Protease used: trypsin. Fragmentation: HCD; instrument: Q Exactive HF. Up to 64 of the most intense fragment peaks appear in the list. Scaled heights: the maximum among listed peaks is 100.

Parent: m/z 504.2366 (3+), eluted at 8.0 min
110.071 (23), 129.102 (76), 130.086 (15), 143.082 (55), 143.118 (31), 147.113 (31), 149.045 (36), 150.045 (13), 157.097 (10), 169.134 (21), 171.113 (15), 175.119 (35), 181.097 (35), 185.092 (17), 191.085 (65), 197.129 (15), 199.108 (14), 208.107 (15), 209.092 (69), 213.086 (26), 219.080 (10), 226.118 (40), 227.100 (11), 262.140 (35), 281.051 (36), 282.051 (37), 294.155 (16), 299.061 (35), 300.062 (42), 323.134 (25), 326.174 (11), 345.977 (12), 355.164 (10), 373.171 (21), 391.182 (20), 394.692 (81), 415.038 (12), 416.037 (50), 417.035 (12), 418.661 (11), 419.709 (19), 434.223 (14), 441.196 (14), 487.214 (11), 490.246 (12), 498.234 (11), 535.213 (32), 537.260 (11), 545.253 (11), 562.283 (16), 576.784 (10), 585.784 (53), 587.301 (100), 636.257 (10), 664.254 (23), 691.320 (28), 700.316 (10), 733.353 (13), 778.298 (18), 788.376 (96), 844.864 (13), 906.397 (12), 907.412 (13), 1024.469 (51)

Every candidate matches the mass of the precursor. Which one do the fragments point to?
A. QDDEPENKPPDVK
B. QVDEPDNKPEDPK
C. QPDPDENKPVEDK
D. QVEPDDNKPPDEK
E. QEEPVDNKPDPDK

Option C.

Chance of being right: 99%
Peak identities: y_1 147.113 | y_2 262.140 | y_3 391.182 | y_4 490.246 | y_5 587.301 | y_5++ 294.155 | y_9++ 537.260 | y_10++ 585.784 | b_2 226.118 | y_1-H2O 129.102 | y_1-NH3 130.086 | y_3-H2O 373.171 | y_10-H2O++ 576.784 | b_2-H2O 208.107 | b_2-NH3 209.092 | b_3-H2O 323.134 | b_5-H2O 535.213 | b_6-H2O 664.254 | b_7-H2O 778.298 | b_8-H2O 906.397 | precursor-H2O+++ 498.234 | internal PVED 441.196 | internal DENK 487.214